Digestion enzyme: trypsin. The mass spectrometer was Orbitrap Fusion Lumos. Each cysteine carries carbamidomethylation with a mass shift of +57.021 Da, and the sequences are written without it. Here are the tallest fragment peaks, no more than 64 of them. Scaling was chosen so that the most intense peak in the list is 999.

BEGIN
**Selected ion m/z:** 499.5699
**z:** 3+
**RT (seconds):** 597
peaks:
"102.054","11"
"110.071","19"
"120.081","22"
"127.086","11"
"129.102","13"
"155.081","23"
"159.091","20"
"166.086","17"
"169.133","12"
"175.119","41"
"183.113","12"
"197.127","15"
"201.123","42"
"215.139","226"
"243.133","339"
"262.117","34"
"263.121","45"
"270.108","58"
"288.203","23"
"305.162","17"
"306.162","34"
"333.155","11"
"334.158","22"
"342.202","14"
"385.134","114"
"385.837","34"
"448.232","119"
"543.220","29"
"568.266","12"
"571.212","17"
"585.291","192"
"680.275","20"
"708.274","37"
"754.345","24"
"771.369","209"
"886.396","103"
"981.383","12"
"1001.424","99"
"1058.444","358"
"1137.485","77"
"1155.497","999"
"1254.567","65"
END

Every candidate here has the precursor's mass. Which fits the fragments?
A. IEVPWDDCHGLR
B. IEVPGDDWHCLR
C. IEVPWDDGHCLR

Answer: B

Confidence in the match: 0.99
Labelled peaks:
1155.497,y9
1058.444,y8
243.133,b2
215.139,a2
771.369,y5
585.291,y4
448.232,y3
385.134,internal PGDD
886.396,y6
1001.424,y7
1137.485,y9-H2O
1254.567,y10
270.108,internal PGD
175.119,y1
708.274,internal PGDDWH
385.837,y9+++
754.345,y5-NH3
155.081,internal PG
288.203,y2
159.091,imm(W)
110.071,imm(H)
571.212,internal PGDDW
197.127,internal VP
342.202,b3
169.133,internal VP-CO
568.266,y4-NH3
102.054,imm(E)
127.086,internal PG-CO